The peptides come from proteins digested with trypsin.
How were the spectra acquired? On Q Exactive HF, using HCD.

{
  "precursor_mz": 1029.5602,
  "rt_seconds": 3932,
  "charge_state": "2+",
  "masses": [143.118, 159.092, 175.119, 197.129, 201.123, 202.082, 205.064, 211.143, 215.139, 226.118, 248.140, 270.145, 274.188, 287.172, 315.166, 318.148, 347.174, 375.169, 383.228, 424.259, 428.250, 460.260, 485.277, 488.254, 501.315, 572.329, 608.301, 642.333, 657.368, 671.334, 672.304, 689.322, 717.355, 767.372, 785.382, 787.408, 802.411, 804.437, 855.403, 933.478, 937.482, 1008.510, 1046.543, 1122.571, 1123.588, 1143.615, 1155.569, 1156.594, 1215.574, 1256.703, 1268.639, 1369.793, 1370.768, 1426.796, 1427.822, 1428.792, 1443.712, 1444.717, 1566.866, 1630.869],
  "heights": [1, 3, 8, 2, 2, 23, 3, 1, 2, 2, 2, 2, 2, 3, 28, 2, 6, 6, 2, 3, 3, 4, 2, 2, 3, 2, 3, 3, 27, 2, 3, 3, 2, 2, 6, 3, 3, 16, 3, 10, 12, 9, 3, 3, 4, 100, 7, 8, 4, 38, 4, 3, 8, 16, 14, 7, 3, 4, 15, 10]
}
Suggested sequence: unassigned
Neutral mass: 2057.106 Da